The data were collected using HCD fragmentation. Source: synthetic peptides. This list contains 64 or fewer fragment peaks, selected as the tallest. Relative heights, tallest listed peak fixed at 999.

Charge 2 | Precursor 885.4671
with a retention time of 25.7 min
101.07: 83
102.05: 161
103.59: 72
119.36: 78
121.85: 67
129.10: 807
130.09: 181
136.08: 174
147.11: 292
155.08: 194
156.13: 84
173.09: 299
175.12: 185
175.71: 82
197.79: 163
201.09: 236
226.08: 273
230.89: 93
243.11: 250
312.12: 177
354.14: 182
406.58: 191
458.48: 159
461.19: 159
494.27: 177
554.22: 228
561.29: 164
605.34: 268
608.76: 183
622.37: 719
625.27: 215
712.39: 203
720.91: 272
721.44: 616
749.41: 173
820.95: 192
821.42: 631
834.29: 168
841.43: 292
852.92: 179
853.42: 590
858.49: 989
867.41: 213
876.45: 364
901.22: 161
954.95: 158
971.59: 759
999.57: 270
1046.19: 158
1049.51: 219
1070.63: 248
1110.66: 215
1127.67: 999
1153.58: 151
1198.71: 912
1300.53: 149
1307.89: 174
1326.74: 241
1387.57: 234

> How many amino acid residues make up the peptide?
It has 16 residues.

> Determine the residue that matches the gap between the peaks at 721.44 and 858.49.
Here the gap is 137.05, a match for histidine (H) with its residue mass of 137.06.

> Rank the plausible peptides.
EAENQAGVLHVGRVYK
Conf.: high, 99%

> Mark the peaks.
101.07 -> imm. Q, 102.05 -> a1, 129.10 -> y1-H2O, 130.09 -> y1-NH3, 136.08 -> imm. Y, 147.11 -> y1, 173.09 -> a2, 201.09 -> b2, 243.11 -> int. NQ, 312.12 -> b3-H2O, 554.22 -> b5-H2O, 605.34 -> y5-NH3, 622.37 -> y5, 625.27 -> b6-H2O, 712.39 -> y13-NH3^2, 720.91 -> y13^2, 721.44 -> y6, 820.95 -> y15^2, 858.49 -> y7, 876.45 -> prec-H2O^2, 971.59 -> y8, 1049.51 -> b10, 1070.63 -> y9, 1127.67 -> y10, 1198.71 -> y11

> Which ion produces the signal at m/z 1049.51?
Ion b10 is the peak at m/z 1049.51: the first 10 residues (EAENQAGVLH), charge 1+.

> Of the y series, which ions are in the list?
y1, y5, y6, y7, y8, y9, y10, y11, y13 and y15.